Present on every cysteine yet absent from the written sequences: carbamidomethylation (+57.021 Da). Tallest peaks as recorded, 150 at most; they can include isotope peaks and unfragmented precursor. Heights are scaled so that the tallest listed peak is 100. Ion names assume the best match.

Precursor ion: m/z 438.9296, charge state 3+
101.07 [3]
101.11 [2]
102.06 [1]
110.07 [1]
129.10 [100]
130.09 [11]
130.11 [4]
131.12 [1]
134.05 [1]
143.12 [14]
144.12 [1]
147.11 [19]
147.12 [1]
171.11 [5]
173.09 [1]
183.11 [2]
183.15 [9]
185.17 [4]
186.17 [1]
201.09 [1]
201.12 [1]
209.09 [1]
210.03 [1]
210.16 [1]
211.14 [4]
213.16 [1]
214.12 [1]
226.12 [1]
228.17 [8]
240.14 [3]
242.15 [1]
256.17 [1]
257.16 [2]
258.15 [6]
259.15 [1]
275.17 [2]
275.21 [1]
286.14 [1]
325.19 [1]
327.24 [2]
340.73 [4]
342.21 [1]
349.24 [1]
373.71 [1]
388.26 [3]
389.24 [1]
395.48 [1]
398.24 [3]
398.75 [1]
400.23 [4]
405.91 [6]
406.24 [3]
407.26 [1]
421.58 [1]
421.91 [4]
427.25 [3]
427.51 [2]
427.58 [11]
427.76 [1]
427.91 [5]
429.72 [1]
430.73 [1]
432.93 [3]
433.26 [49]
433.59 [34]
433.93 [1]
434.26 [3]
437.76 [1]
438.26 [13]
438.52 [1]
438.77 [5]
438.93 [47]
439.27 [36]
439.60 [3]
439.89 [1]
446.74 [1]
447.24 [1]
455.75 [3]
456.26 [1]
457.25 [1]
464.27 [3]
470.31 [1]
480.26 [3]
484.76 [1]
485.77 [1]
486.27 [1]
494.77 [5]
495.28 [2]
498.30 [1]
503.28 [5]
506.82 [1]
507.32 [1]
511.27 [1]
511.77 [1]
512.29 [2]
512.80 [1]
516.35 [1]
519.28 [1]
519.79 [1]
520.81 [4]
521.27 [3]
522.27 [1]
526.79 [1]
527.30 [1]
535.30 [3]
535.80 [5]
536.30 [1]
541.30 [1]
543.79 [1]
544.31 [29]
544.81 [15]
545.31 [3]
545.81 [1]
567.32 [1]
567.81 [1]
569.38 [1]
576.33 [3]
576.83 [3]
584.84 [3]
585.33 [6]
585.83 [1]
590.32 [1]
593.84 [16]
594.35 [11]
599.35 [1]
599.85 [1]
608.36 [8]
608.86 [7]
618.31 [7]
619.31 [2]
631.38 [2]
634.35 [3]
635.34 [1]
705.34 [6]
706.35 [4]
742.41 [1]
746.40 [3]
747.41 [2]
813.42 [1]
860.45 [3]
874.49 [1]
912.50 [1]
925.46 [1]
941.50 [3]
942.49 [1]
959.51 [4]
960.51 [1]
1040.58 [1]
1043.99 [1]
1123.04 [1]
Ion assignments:
* 147.11 = y1
* 275.17 = y2
* 388.26 = y3
* 503.28 = y4
* 618.31 = y5
* 746.40 = y6
* 373.71 = y6^2
* 860.45 = y7
* 959.51 = y8
* 480.26 = y8^2
* 544.31 = y9^2
* 593.84 = y10^2
* 228.17 = b2
* 569.38 = b5
* 349.24 = b6^2
* 464.27 = b8^2
* 520.81 = b9^2
* 584.84 = b10^2
* 129.10 = y1-H2O
* 130.09 = y1-NH3
* 257.16 = y2-H2O
* 258.15 = y2-NH3
* 941.50 = y8-H2O
* 942.49 = y8-NH3
* 535.30 = y9-H2O^2
* 535.80 = y9-NH3^2
* 585.33 = y10-NH3^2
* 210.16 = b2-H2O
* 211.14 = b2-NH3
* 340.73 = b6-NH3^2
* 398.24 = b7-NH3^2
* 455.75 = b8-NH3^2
* 512.29 = b9-NH3^2
* 576.33 = b10-NH3^2
* 101.11 = a1
* 432.93 = parent-H2O^3
* 433.26 = parent-NH3^3
* 438.93 = parent^3
* 214.12 = int(VN)
* 242.15 = int(IQ)
* 327.24 = int(VKV)
* 342.21 = int(KVN)
* 470.31 = int(KVNK)
* 101.07 = immonium Q
* 130.11 = y1-H2O 13C
* 259.15 = y2-NH3 13C
* 398.75 = b7-NH3^2 13C
* 433.59 = parent-NH3^3 13C
* 433.93 = parent-NH3^3 13C2
* 439.27 = parent^3 13C
* 439.60 = parent^3 13C2
* 512.80 = b9-NH3^2 13C
* 536.30 = y9-NH3^2 13C
* 544.81 = y9^2 13C
* 545.31 = y9^2 13C2
* 545.81 = y9^2 13C3
* 576.83 = b10-NH3^2 13C
* 585.83 = y10-NH3^2 13C
* 594.35 = y10^2 13C
* 619.31 = y5 13C
* 960.51 = y8 13C
Peptide call: KVKVNKDDIQK
Assignment confidence: secure, 99%
PTMs: none
From protein: Myosin-9 (MYH9, P35579)
Neutral mass: 1313.767 Da
Order not shown by the fragments: none

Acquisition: Taxonomy: Homo sapiens. The protein sample was treated with trypsin for digestion. Fragmentation type: HCD.